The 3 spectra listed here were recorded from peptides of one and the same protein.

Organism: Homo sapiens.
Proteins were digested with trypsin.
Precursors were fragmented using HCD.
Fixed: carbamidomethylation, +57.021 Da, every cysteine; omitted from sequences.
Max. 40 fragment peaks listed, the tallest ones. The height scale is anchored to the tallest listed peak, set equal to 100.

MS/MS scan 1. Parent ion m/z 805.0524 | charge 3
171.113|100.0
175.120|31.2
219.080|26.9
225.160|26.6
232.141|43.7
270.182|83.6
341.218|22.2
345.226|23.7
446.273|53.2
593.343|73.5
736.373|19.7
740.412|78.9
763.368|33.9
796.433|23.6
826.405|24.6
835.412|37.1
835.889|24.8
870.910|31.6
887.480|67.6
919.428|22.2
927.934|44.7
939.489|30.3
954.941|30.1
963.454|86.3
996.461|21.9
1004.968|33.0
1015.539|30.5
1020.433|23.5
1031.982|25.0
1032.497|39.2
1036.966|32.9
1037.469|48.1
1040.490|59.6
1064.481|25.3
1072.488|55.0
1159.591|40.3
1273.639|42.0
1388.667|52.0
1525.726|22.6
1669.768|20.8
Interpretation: GLVAM(+15.99)ANAGSHDNGSQFFFTLGR, 0.99
Ions assigned: {"171.113": "b2", "963.454": "y18++", "270.182": "b3", "740.412": "y6", "593.343": "y5", "887.480": "y7", "1040.490": "y20-CH4SO++", "1072.488": "y20++", "446.273": "y4", "1388.667": "y12", "1037.469": "y19++ iso1", "927.934": "y17++", "232.141": "y2", "1273.639": "y11", "1159.591": "y10", "763.368": "y13++", "1004.968": "y19-CH4SO++", "1036.966": "y19++", "870.910": "y16++", "175.120": "y1", "1015.539": "y8", "954.941": "y18-NH3++", "219.080": "internal AM(+15.99)", "345.226": "y3", "1525.726": "y13", "341.218": "b4", "1669.768": "y15"}

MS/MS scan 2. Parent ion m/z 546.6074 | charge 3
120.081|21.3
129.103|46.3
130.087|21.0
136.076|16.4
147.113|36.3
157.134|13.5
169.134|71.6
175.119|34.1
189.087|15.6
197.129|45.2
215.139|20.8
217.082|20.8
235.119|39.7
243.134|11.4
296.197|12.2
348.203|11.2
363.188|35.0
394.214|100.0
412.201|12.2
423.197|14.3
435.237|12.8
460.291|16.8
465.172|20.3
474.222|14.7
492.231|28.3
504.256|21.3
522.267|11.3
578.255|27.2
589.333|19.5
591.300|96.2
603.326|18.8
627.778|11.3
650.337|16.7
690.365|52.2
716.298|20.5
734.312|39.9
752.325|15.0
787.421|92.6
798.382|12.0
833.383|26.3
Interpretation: DDPHLSSVPVVESEK, 0.99
Ions assigned: {"394.214": "y7++", "591.300": "y5", "787.421": "y7", "169.134": "internal VP-CO", "690.365": "y6", "129.103": "y1-H2O", "197.129": "internal VP", "734.312": "b7-H2O", "235.119": "internal PH", "147.113": "y1", "363.188": "y3", "492.231": "y4", "578.255": "b5", "833.383": "b8-H2O", "130.087": "y1-NH3", "217.082": "internal ES", "465.172": "b4", "189.087": "internal ES-CO", "752.325": "b7", "474.222": "y4-H2O", "435.237": "y8-NH3++", "296.197": "internal VPV", "522.267": "y10-NH3++", "348.203": "internal PHL"}

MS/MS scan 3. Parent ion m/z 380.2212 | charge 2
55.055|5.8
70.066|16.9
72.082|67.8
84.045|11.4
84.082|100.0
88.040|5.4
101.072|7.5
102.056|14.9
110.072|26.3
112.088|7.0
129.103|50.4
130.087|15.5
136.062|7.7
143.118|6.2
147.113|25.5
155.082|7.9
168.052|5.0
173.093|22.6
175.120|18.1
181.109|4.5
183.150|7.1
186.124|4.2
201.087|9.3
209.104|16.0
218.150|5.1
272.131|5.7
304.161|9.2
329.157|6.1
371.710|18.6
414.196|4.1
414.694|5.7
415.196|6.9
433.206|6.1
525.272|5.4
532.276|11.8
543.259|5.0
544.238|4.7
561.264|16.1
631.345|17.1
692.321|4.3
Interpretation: KVENAAK, 0.99
Ions assigned: {"84.082": "Imm-K-NH3", "72.082": "Imm-V", "129.103": "y1-H2O", "147.113": "y1", "371.710": "prec-NH3++", "631.345": "y6", "130.087": "y1-NH3", "102.056": "Imm-E", "532.276": "y5", "84.045": "Imm-E-H2O", "525.272": "b5-NH3", "218.150": "y2", "414.196": "internal VENA"}

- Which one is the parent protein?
  Spliceosome-associated protein CWC27 homolog (CWC27, Q6UX04).

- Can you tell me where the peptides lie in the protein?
  GLVAMANAGSHDNGSQFFFTLGR (97-119), DDPHLSSVPVVESEK (238-252), KVENAAK (334-340).

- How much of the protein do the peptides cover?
  10% (45 of 472 residues).